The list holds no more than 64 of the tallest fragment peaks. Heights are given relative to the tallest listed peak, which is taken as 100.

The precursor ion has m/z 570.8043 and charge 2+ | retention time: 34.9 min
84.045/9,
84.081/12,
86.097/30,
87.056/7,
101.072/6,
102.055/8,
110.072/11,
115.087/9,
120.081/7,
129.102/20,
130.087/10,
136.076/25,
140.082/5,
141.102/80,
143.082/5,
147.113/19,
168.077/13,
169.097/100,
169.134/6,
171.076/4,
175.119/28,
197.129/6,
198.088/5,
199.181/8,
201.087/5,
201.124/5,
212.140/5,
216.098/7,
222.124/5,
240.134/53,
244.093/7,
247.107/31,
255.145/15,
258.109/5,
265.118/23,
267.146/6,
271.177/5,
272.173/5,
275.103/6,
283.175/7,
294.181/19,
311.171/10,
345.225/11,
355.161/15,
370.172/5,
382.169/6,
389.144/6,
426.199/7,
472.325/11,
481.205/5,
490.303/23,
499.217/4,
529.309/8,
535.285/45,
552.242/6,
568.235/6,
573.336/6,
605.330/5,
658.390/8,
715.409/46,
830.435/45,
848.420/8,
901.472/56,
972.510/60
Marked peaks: 175.119 y(1) +R; 472.325 y(4) +ALL; 658.390 y(6) +GE; 715.409 y(7) +G; 830.435 y(8) +D; 901.472 y(9) +A; 972.510 y(10) +A; 535.285 y(11)++ +P; 169.097 b(2) +AP; 240.134 b(3) +A; 311.171 b(4) +A; 426.199 b(5) +D; 271.177 y(2)-NH3; 222.124 b(3)-H2O; 141.102 a(2); 212.140 a(3); 283.175 a(4); 115.087 internal-AA-CO; 143.082 internal-AA; 201.087 internal-EA; 244.093 internal-ADG; 258.109 internal-AAD; 355.161 internal-PAAD; 84.045 Imm-E-H2O; 86.097 Imm-L/I; 102.055 Imm-E
Peptide: APAADGGEALLR (high, 99%)
Calculated mass: 1139.5935 Da; Share of listed intensity explained: 64%; Bonds covered: 8 of 11; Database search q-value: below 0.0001; Source protein: Response regulator (MXAN_4461, Q1D3Z1); Organism: Myxococcus xanthus; Neutral mass: 1139.594 Da; Order not shown by the fragments: G7-E8, A9-L11

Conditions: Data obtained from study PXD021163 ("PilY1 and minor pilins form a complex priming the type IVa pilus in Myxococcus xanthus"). The sample was obtained from Myxococcus xanthus DK 1622. Conditions of this sample: strain: DK1622 derivative. The digest was prepared with trypsin. Acquisition instrument: Q Exactive.